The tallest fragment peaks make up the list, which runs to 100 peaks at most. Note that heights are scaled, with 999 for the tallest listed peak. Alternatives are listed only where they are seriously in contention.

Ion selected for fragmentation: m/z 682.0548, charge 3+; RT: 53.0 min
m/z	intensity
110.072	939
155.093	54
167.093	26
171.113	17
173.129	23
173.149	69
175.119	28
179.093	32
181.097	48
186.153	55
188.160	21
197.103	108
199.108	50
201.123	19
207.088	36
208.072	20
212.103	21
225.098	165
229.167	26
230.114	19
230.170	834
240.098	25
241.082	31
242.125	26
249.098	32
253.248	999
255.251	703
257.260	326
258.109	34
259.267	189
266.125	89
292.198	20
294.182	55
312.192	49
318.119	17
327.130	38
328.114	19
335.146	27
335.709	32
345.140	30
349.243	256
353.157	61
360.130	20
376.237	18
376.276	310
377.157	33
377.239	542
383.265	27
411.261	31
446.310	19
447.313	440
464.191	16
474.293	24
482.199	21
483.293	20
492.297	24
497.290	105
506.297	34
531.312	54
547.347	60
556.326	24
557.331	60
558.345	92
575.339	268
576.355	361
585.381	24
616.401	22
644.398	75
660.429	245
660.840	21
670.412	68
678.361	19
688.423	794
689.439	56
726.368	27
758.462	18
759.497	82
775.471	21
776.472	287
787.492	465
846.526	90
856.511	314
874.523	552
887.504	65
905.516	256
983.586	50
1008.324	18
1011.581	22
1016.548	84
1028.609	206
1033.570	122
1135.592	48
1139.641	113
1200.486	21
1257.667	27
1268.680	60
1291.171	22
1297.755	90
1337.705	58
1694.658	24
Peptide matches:
1) (tmt)-FPTLVSHQESLEAK(tmt) - confident, 99%
PTMs: a TMT 6/10/11-plex tag on the N-terminus and a TMT 6/10/11-plex tag on K14; Formula: C87[13C]8H152N20[15N]2O27; Calculated monoisotopic mass: 2043.1406 Da; Bonds covered: 13 of 13; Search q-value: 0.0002; Residues the ladder does not order: none
Fragment assignments: 110.072 = immonium H | 171.113 = int. PT-CO | 173.129 = int. SL-CO | 181.097 = int. PT-H2O | 197.103 = int. SH-CO | 199.108 = int. PT | 201.123 = int. SL | 207.088 = int. SH-H2O | 225.098 = int. SH | 230.114 = int. QE-CO | 230.170 = intact tag | 240.098 = int. QE-H2O | 258.109 = int. QE | 266.125 = int. HQ | 294.182 = int. PTL-H2O | 312.192 = int. PTL | 327.130 = int. QES-H2O | 335.146 = int. SHQ-H2O | 345.140 = int. QES | 349.243 = a1 | 353.157 = int. SHQ | 376.276 = y1 | 377.239 = b1 | 411.261 = int. PTLV | 447.313 = y2 | 474.293 = b2 | 482.199 = int. SHQE | 497.290 = b7-H2O(2+) | 506.297 = b7(2+) | 547.347 = a3 | 557.331 = b3-H2O | 558.345 = y3-H2O | 575.339 = b3 | 576.355 = y3 | 660.429 = a4 | 670.412 = b4-H2O | 678.361 = b10(2+) | 688.423 = b4 | 689.439 = y4 | 758.462 = y5-H2O | 759.497 = a5 | 776.472 = y5 | 787.492 = b5 | 846.526 = a6 | 856.511 = b6-H2O | 874.523 = b6 | 887.504 = y6-H2O | 905.516 = y6 | 983.586 = a7 | 1011.581 = b7 | 1016.548 = y7-NH3 | 1033.570 = y7 | 1139.641 = b8 | 1257.667 = y9 | 1268.680 = b9 | 1337.705 = b10-H2O

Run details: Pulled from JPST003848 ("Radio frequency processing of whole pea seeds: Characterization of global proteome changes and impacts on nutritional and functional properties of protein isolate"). The sample was obtained from Lathyrus oleraceus subsp. oleraceus. Recorded for this sample: material: seed protein isolate. Proteins were cut into peptides with trypsin. Spectra from Q Exactive.